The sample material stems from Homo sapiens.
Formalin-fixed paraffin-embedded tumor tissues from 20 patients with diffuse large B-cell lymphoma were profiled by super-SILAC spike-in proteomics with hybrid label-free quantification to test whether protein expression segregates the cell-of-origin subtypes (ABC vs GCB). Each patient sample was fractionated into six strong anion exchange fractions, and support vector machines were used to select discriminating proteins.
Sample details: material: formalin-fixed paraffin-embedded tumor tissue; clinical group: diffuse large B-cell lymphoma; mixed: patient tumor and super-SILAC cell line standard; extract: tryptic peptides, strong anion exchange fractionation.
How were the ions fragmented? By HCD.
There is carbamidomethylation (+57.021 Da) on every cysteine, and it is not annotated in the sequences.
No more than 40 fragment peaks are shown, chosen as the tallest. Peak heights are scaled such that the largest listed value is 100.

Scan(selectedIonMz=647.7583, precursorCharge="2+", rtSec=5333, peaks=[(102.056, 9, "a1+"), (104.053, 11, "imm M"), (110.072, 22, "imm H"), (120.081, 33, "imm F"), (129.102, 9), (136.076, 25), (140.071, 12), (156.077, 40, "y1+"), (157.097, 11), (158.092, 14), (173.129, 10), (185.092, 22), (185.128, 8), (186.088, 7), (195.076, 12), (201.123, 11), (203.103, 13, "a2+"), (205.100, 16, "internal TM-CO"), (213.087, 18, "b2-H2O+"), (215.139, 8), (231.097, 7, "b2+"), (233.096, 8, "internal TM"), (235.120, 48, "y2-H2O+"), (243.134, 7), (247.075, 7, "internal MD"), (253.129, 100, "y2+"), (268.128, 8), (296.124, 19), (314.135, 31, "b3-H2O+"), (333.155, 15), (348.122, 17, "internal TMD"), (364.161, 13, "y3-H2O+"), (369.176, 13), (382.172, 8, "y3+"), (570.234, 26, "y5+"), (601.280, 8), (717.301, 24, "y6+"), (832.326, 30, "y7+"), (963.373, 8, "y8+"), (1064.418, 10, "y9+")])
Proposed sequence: ETTMDFGMEPH (99%)
Modified residues: none
Molecular formula: C54H79N13O20S2
Explained intensity: 69%
Protein: SLAM family member 8 (SLAMF8, Q9P0V8)
Position in protein: 167-177
Taxon: Homo sapiens
Precursor neutral mass: 1293.502 Da
Order taken from the database: E1-T2, G7-M8